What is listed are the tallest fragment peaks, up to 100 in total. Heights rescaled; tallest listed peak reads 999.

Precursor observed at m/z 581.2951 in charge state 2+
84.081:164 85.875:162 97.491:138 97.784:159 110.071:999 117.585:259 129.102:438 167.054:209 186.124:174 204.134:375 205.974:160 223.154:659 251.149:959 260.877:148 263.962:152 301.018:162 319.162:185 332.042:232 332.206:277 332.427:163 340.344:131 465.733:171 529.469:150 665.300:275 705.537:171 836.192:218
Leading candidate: HLVFSSTADGK [highly likely]
PTMs: none
Molecular formula: C51H80N14O17
Explained intensity: 62%
Backbone bonds with an ion: 4 of 10
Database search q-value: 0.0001
Protein: Protein TolB (tolB, A0A0K2GGW8)
Protein positions: 400-410
Taxon: Nitrospira moscoviensis
Residues whose order the peaks leave open: H1-L2, V3-F4, S5-A8, G10-K11
Identified fragments: 84.081 [Imm-K-NH3], 110.071 [Imm-H], 129.102 [y1-H2O], 186.124 [y2-H2O], 204.134 [y2], 223.154 [a2], 251.149 [b2], 319.162 [y3], 332.206 [b3-H2O], 665.300 [y7]

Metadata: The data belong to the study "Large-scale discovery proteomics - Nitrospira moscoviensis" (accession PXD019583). In terms of species, the sample is from Nitrospira moscoviensis. Recorded for this sample: run type: fraction series; strain: M-1; genome: NZ_CP011801.1; material: cells; medium: NOB mineral salts medium with nitrite; setting: membrane bioreactor, steady state; extract: soluble protein fraction, high pH reversed-phase fractionated; fraction: high pH fraction 7. Protease for the digest: trypsin. The peptides were measured on Q Exactive.